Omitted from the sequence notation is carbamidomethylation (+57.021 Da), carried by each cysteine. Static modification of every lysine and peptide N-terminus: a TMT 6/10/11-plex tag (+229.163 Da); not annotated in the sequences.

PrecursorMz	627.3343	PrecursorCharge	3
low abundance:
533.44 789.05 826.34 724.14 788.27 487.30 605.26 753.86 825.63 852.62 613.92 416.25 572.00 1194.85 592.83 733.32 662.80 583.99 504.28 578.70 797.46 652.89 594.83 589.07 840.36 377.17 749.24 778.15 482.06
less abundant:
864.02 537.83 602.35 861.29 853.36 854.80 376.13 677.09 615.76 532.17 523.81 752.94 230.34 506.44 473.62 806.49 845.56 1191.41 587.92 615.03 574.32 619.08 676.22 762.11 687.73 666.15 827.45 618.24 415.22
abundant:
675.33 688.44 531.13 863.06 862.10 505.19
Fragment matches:
y1 +K: 376.13
y2 +E: 505.19
y4 +GD: 677.09
y5 +E: 806.49
y8^2+ +GKE: 675.33
y10^2+ +ED: 797.46
b3 +GED: 531.13
b6^2+ +GKE: 537.83
b7^2+ +E: 602.35
b9^2+ +GD: 688.44
b10^2+ +E: 752.94
y1 isotope: 377.17
b3 isotope: 532.17
Plausible peptides:
#1 GEDGKEEGDEK (confidence 0.99)
Precursor mass error: +1.7 ppm
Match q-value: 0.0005
Taxon: Mus musculus
Precursor neutral mass: 1878.981 Da

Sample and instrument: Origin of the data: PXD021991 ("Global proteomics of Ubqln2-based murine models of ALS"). The study's record names Homo sapiens and Mus musculus. Recorded for this sample: material: hippocampus; tmt channels: Ubqln2 knockout and wild type littermates mixed; method: TMT10-plex SPS-MS3, Orbitrap Fusion; fraction: 4. Protease: trypsin. Note that fragmentation was by CID. MS2 resolution: low (0.5 m/z tolerance).